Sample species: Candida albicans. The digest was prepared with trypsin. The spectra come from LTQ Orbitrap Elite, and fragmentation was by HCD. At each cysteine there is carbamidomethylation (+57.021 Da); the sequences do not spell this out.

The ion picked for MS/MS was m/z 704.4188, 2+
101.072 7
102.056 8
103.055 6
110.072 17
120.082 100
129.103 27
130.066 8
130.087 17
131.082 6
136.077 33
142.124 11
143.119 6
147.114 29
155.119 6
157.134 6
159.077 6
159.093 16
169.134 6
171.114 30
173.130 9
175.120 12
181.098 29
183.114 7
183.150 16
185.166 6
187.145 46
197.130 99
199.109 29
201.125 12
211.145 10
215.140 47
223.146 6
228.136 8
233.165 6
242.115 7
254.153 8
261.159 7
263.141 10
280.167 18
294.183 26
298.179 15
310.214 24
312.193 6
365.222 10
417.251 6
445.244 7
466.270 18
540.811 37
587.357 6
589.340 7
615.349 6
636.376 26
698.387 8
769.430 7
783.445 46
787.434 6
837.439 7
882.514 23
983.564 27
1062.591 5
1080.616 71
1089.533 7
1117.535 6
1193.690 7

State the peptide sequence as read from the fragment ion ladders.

Converting the precursor at m/z 704.4188 (2+) to neutral mass gives 1406.823 Da.

y ions in order from the C-terminus, measured from water plus a proton (19.018):
y1 147.114: +128.096 = K
y2 294.183: +147.069 = F
y3 365.222: +71.039 = A
y4 466.270: +101.048 = T
y6 636.376: +170.106 = a gap, perhaps A + V, or G + L/I
y7 783.445: +147.069 = F
y8 882.514: +99.069 = V
y9 983.564: +101.050 = T
y10 1080.616: +97.052 = P
Taking the last y ion from MH+ leaves 327.21 = a gap, left open

So far the sequence reads (327.21 Da)PTVF(170.106 Da)TAFK, with masses in place of the unread parts.

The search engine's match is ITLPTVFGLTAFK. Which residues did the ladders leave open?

ITL weighs 327.216, for the gap of 327.21.
GL weighs 170.106, for the gap of 170.106.
Whole peptide: calculated 1406.817 Da, measured 1406.823.

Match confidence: almost certain
Fragment assignments: 147.114: y(1) +K, 294.183: y(2) +F, 365.222: y(3) +A, 466.270: y(4) +T, 636.376: y(6) +GL, 783.445: y(7) +F, 882.514: y(8) +V, 983.564: y(9) +T, 1080.616: y(10) +P, 540.811: y(10)++, 215.140: b(2) +IT, 129.103: y(1)-H2O, 130.087: y(1)-NH3, 197.130: b(2)-H2O, 310.214: b(3)-H2O, 187.145: a(2), 143.119: internal-GL-CO, 171.114: internal-GL, 173.130: internal-TV-CO, 181.098: internal-PT-H2O, 183.114: internal-TV-H2O, 183.150: internal-LP-CO, 199.109: internal-PT, 201.125: internal-TV, 211.145: internal-LP, 280.167: internal-PTV-H2O, 298.179: internal-PTV, 312.193: internal-TLP, 417.251: internal-VFGL, 445.244: internal-PTVF, 120.082: immonium F